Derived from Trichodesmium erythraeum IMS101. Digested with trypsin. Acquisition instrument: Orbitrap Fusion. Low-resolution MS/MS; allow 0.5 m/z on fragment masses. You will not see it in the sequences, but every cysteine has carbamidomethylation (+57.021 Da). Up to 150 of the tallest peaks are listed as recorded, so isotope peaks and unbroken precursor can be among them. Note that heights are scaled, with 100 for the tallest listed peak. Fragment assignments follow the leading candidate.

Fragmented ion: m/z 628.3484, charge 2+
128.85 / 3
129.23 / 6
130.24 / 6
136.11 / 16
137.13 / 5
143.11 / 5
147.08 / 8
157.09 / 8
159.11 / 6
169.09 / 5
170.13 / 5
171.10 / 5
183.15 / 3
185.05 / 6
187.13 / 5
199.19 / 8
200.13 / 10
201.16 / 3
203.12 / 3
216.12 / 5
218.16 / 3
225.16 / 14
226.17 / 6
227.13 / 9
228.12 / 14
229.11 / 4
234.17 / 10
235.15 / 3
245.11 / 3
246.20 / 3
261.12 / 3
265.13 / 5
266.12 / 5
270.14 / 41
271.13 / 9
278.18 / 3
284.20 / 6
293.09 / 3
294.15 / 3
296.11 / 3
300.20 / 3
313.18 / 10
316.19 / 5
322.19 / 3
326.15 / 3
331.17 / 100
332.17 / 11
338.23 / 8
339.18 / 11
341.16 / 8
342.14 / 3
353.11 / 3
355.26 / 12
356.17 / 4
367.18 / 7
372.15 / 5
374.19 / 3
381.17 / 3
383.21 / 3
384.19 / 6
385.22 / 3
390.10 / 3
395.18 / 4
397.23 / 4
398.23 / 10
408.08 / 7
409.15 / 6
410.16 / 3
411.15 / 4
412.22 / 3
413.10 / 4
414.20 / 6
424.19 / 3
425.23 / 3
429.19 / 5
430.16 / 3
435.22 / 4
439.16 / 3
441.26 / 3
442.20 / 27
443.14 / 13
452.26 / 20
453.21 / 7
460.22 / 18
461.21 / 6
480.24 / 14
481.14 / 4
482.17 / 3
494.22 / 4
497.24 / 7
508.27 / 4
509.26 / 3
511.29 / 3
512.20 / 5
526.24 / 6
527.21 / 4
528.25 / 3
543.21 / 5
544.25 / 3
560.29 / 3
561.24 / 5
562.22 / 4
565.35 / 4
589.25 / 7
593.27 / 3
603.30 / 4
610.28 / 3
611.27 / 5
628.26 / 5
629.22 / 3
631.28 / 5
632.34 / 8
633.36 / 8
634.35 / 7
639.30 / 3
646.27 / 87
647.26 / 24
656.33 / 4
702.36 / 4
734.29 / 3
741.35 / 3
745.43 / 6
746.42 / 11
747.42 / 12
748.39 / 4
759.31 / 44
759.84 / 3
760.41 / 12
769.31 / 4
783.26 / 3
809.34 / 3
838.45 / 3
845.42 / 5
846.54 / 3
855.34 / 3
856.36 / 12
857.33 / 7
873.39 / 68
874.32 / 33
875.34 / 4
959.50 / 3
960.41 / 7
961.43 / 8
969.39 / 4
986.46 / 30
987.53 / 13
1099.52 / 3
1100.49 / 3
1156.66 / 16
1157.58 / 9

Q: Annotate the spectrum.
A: y1 (147.08), y2 (234.17), y3 (331.17), y4 (460.22), y5 (589.25), y6 (646.27), y7 (759.31), y8 (873.39), y9 (986.46), y10 (1099.52), y11 (1156.66), b2 (157.09), b3 (270.14), b4 (383.21), b5 (497.24), b6 (610.28), y2-18 (216.12), y3-18 (313.18), y4-18 (442.20), y7-18 (741.35), y8-17 (856.36), b5-17 (480.24), a4 (355.26), y4 M+1 (461.21), b5-17 M+1 (481.14), y6 M+1 (647.26), y8-17 M+1 (857.33), y8 M+1 (874.32), y9 M+1 (987.53), y10 M+1 (1100.49), y11 M+1 (1157.58)

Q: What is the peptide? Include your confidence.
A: VGLLNIGEEPSK - confident, 99%

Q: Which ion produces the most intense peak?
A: Peak m/z 331.17 -> y3: the last 3 residues (PSK), charge 1+.